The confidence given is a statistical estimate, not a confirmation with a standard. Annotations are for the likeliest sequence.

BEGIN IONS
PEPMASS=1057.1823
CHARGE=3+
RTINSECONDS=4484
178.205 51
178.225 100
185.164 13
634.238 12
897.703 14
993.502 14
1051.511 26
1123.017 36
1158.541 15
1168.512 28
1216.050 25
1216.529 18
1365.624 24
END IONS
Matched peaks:
- y12, 1168.512
- y22(2+), 1123.017
- y23(2+), 1158.541
- y24(2+), 1216.050
- y26(2+), 1365.624
- a2, 185.164
- precursor-17(3+), 1051.511
Top hit: VLGGLGK[+114.0429]DAPSLEEVEGHVADGSATEMGTTK
Probability correct: 0.60
Other possibilities: something unlisted (prob. 0.40)
Observed mass: 3168.525 Da

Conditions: Sampled organism(s): Homo sapiens. Recorded for this sample: strain: HEK293T; material: cells; genotype: mysterin RING finger mutant (H4014N) overexpression; extract: K-ε-GG ubiquitin remnant peptide enrichment. Peptides were generated by digestion with trypsin. The measurements used Orbitrap Fusion Lumos as the mass spectrometer and HCD for fragmentation.